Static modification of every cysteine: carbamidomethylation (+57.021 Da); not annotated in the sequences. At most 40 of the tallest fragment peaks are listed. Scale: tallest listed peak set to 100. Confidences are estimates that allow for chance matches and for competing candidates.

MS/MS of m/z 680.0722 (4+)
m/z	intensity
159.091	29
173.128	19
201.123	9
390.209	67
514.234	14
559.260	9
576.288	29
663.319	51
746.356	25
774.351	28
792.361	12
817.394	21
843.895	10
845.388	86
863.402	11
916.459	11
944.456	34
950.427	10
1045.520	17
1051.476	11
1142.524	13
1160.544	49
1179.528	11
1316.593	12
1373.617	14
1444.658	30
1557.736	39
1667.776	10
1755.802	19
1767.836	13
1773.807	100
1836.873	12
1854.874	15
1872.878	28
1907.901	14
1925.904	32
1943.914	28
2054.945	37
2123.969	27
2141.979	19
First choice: N(+0.98)NRQPYAVSELAGHQTSAESWGTGR
Probability: 0.45
Competing matches: NN(+0.98)RQPYAVSELAGHQTSAESWGTGR, 0.35; NNRQ(+0.98)PYAVSELAGHQTSAESWGTGR, 0.15
Measured neutral mass: 2716.260 Da
Explained peaks, assuming the first:
| m/z | ion |
|---|---|
| 159.091 | immonium W |
| 390.209 | y4 |
| 514.234 | b4 |
| 559.260 | y5-NH3 |
| 576.288 | y5 |
| 663.319 | y6 |
| 746.356 | a6 |
| 774.351 | b6 |
| 792.361 | y7 |
| 817.394 | a7 |
| 843.895 | y16(2+) |
| 845.388 | b7 |
| 863.402 | y8 |
| 916.459 | a8 |
| 944.456 | b8 |
| 950.427 | y9 |
| 1051.476 | y10 |
| 1142.524 | b10-H2O |
| 1179.528 | y11 |
| 1316.593 | y12 |
| 1373.617 | y13 |
| 1444.658 | y14 |
| 1557.736 | y15 |
| 1755.802 | y17-H2O |
| 1767.836 | b16 |
| 1773.807 | y17 |
| 1836.873 | b17-H2O |
| 1854.874 | b17 |
| 1872.878 | y18 |
| 1907.901 | b18-H2O |
| 1925.904 | b18 |
| 1943.914 | y19 |
| 2054.945 | b19 |
| 2123.969 | b20-H2O |
| 2141.979 | b20 |

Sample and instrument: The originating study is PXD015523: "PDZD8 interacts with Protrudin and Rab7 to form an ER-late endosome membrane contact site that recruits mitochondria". Taxonomy: Homo sapiens. Conditions of this sample: strain: HCT116; material: cells; treatment: DSP crosslinking; extract: immunoprecipitation, on-bead tryptic digest. Protein digestion was performed with trypsin. The instrument used was Q Exactive Plus. These are deconvoluted peaks, so an ion of higher charge, the precursor included, can appear at its 1+ m/z.